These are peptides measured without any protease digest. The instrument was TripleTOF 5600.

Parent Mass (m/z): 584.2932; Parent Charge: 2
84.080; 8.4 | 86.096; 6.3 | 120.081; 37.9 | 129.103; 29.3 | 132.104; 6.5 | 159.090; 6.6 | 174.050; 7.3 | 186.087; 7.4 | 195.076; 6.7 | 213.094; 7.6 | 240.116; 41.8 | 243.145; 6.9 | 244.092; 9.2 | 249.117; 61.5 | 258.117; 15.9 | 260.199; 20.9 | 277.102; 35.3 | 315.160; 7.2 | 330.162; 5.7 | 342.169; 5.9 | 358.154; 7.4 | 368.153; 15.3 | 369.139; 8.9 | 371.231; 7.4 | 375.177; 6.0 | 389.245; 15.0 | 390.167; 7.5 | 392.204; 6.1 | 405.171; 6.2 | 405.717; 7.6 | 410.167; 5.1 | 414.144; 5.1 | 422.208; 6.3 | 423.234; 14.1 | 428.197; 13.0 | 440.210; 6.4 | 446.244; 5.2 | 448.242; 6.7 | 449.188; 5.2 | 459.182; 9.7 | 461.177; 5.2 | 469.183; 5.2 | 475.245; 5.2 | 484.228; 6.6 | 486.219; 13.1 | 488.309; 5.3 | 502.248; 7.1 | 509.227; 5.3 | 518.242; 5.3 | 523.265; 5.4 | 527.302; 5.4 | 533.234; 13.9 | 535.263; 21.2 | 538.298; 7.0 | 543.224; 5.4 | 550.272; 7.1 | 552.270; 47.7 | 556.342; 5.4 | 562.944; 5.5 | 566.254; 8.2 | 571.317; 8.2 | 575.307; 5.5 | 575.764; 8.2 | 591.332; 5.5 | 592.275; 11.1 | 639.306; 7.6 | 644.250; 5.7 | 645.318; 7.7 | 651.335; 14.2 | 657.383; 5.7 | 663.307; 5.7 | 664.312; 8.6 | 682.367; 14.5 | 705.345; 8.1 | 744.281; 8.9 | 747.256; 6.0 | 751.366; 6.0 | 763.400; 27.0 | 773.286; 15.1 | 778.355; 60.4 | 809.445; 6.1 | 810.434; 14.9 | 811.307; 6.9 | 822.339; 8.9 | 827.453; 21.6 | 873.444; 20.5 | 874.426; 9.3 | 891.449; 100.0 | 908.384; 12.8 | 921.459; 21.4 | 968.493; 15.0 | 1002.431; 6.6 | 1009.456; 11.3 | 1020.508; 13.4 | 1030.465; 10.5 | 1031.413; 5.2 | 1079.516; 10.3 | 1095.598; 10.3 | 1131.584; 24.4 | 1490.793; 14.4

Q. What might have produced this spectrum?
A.
1) FEQQM(ox)VEKL (firm)

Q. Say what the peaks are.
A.
- 84.080: imm K-NH3
- 86.096: imm L/I
- 120.081: imm F
- 132.104: y1
- 260.199: y2
- 371.231: y3-H2O
- 389.245: y3
- 405.171: b3
- 488.309: y4
- 502.248: y8-NH3++
- 533.234: b4
- 763.400: y6
- 873.444: y7-H2O
- 874.426: y7-NH3
- 891.449: y7
- 908.384: b7
- 1020.508: y8

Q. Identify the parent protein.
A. A-kinase anchor protein 13 (AKAP13, Q12802), residues 2030 to 2038.